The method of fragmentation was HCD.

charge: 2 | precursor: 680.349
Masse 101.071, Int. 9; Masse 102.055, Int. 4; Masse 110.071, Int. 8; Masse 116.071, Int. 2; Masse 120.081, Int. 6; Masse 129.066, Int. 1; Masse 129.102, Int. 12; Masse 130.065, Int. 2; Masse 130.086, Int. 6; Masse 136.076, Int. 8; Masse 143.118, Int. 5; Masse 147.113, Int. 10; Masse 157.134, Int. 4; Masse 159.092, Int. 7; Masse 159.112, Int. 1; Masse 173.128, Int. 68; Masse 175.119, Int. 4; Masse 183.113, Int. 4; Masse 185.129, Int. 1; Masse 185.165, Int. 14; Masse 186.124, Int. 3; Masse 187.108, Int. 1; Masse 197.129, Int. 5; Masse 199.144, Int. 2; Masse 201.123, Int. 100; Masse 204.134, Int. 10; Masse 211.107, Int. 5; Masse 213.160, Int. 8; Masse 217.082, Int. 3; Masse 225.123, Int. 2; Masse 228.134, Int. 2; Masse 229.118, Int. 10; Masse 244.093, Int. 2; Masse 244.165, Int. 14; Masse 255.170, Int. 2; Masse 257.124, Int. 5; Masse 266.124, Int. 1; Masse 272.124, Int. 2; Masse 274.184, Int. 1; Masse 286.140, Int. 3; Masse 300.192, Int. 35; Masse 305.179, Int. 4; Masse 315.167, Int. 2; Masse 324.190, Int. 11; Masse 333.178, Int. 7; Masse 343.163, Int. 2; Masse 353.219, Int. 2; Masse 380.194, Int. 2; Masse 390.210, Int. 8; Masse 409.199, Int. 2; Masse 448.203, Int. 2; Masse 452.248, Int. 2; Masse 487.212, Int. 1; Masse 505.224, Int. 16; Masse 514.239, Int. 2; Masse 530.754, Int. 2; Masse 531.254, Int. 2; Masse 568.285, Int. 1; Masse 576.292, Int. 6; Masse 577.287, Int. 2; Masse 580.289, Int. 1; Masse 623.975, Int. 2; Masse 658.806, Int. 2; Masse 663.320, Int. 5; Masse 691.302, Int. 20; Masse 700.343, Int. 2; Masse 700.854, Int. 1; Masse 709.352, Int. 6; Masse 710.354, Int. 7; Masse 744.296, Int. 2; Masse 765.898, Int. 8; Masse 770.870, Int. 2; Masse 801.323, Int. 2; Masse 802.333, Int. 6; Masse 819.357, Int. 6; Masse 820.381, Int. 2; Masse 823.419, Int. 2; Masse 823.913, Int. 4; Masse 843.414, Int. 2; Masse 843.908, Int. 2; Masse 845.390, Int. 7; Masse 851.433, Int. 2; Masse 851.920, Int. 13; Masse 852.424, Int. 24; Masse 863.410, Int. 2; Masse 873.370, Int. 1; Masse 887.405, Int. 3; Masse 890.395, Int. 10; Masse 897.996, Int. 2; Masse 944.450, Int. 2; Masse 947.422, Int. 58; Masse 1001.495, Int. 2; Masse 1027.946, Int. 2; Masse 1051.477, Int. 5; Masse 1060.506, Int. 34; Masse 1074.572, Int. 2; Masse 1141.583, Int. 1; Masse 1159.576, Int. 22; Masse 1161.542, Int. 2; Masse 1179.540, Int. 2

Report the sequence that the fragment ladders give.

The precursor m/z of 680.349 at charge 2+ translates to a neutral mass of 1358.683 Da.

y ions read from the C-terminal end; the starting point is water plus a proton (19.018):
y1 147.113: +128.095 = K
y2 204.134: +57.021 = G
y3 333.178: +129.044 = E
y4 448.203: +115.025 = D
y5 505.224: +57.021 = G
y6 691.302: +186.078 = W
y7 819.357: +128.055 = Q
y8 890.395: +71.038 = A
y9 947.422: +57.027 = G
y10 1060.506: +113.084 = L/I
y11 1159.576: +99.070 = V
Interval from the last y ion to the full peptide (MH+): 200.11 = a gap that could be L/I + S, or T + V

Start at 1.007 (a proton) and follow the b series from the N-terminus:
b2 201.123: +200.116 = a gap that could be L/I + S, or T + V
b3 300.192: +99.069 = V

From these steps alone: [200.116]VLGAQWGDEGK. L = Leu or Ile.

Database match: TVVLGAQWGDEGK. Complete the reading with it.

200.116: TV, 200.116 by calculation
Its calculated mass is 1358.683 Da, and the precursor gives 1358.683.

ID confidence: 99%
Peak annotations: 101.071 = imm(Q), 102.055 = imm(E), 129.066 = GA internal, 129.102 = y1-H2O, 130.086 = y1-NH3, 147.113 = y1, 159.092 = imm(W), 173.128 = a2, 183.113 = b2-H2O, 185.165 = VL-CO internal, 186.124 = y2-H2O, 187.108 = y2-NH3, 199.144 = VV internal, 201.123 = b2, 204.134 = y2, 213.160 = VL internal, 257.124 = GAQ internal, 300.192 = b3, 315.167 = y3-H2O, 333.178 = y3, 448.203 = y4, 487.212 = y5-H2O, 505.224 = y5, 530.754 = y10^2+, 531.254 = y10^2+ isotope, 580.289 = y11^2+, 691.302 = y6, 802.333 = y7-NH3, 819.357 = y7, 873.370 = y8-NH3, 890.395 = y8, 947.422 = y9, 1060.506 = y10, 1159.576 = y11